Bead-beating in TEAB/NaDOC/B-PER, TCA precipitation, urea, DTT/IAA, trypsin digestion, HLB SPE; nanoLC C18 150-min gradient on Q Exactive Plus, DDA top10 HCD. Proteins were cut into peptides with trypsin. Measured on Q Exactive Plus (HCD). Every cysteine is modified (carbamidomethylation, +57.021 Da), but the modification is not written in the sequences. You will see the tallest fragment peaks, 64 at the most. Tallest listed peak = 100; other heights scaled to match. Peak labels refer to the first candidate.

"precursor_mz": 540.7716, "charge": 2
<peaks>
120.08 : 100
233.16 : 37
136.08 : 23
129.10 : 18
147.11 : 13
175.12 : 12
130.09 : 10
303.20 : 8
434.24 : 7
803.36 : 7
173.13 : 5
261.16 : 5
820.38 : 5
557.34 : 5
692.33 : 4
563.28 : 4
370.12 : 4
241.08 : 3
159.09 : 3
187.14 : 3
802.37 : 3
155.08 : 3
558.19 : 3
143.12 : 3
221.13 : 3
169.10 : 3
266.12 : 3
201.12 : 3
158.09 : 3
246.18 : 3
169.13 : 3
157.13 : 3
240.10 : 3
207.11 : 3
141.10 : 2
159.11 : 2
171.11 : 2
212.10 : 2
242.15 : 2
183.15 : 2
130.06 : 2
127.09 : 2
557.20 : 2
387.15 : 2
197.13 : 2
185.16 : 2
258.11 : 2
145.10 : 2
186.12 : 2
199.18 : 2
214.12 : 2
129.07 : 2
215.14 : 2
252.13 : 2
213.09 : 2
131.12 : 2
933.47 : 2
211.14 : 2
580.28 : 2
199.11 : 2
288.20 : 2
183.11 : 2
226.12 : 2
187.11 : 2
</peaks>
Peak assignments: 120.08: imm F | 129.10: y1-H2O | 130.09: y1-NH3 | 147.11: y1 | 233.16: a2 | 240.10: QE-H2O internal | 242.15: LQ internal | 246.18: y2 | 258.11: QE internal | 261.16: b2 | 303.20: y3 | 387.15: QEE internal | 434.24: y4 | 563.28: y5 | 692.33: y6 | 802.37: y7-H2O | 803.36: y7-NH3 | 820.38: y7 | 933.47: y8
Best candidate: FLQEEMGVK [0.99]
Molecular formula: C48H77N11O15S
Mass error: -3.2 ppm
Share of listed intensity explained: 62%
Bond coverage: 8 of 8
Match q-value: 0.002
From protein: Isocitrate dehydrogenase [NADP] (icd, A0A080LXJ8)